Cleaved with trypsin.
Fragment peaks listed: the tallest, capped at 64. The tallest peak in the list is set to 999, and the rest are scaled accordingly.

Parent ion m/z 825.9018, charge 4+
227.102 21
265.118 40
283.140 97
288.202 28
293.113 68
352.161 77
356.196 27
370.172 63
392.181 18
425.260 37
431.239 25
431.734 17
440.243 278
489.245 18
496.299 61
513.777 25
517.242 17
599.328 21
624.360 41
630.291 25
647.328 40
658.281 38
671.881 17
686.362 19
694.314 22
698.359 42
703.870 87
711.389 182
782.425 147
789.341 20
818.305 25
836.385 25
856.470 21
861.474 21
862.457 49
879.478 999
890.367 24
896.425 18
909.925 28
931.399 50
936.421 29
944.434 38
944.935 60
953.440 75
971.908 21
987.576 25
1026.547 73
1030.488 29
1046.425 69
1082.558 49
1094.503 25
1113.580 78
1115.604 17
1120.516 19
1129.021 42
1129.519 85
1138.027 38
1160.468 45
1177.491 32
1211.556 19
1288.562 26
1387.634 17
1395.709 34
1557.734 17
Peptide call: YEVEHC[Carbamidomethyl]LDNKVGLNFSPGQSFPASQAHLR
How sure: confident
Lower-ranked matches: n/a
Formula: C145H218N42O45S | Error: -0.0 ppm | Cleavages seen: 23 of 28 | Neutral mass: 3299.578 Da | Residues whose order the peaks leave open: Y1-E2, E4-H5, G12-L13, P17-G18, L28-R29
Marked peaks:
879.478	y8
440.243	y8^2
711.389	y6
782.425	y7
283.140	int PGQ
1129.519	b20-17^2
1113.580	y10
953.440	b16^2
1026.547	y9
1046.425	b8
293.113	b2
370.172	int SPGQ
496.299	y4
944.935	b16-17^2
931.399	b7
862.457	y8-17
1160.468	b9
698.359	y13^2
1129.021	b20-18^2
624.360	y5
265.118	a2
658.281	b5
1138.027	b20^2
944.434	b16-18^2
425.260	y3
1395.709	y13
1030.488	b18^2
288.202	y2
909.925	b15^2
356.196	y6^2
1288.562	b10
818.305	b6
1094.503	b19^2
513.777	y9^2
836.385	b14^2
630.291	a5
431.239	y8-18^2
694.314	b11^2
861.474	y8-18
1211.556	b21^2
392.181	b3
431.734	y8-17^2
517.242	int PGQSF
1387.634	b11
1557.734	b13